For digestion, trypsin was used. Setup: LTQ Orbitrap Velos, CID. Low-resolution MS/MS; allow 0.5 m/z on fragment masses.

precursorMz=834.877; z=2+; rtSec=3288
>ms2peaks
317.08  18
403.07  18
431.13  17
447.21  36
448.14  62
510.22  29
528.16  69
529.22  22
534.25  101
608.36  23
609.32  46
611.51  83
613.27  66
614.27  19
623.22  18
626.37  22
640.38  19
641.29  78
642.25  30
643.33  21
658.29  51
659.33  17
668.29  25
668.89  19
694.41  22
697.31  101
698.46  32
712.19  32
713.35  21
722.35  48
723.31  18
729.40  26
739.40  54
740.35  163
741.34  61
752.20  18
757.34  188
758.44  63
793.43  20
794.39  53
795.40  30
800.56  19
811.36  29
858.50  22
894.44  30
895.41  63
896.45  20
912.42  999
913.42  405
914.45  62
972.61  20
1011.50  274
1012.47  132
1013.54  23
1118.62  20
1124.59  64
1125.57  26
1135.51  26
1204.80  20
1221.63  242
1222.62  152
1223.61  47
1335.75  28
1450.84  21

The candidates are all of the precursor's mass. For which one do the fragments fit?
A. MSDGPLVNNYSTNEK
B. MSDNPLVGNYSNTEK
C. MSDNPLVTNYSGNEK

C, peptide MSDNPLVTNYSGNEK. Ion matches (b and y): 4 for A, 12 for B and 18 for C.

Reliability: firm, 99%
Identified fragments:
912.42  y8
913.42  y8 isotope
1011.50  y9
1221.63  y11
757.34  b7
740.35  b7-NH3
1012.47  y9 isotope
697.31  y6
534.25  y5
611.51  y11++
641.29  b6-NH3
528.16  b5-NH3
1124.59  y10
895.41  y8-NH3
758.44  b7 isotope
448.14  b4
741.34  b7-NH3 isotope
739.40  b7-H2O
794.39  y7-NH3
658.29  b6
447.21  y4
698.46  y6 isotope
642.25  b6-NH3 isotope
795.40  y7-NH3 isotope
894.44  y8-H2O
811.36  y7
1335.75  y12
1135.51  b10
1125.57  y10 isotope
729.40  a7
668.29  y12++
529.22  b5-NH3 isotope
858.50  b8
1118.62  b10-NH3
896.45  y8-NH3 isotope
431.13  b4-NH3
659.33  b6 isotope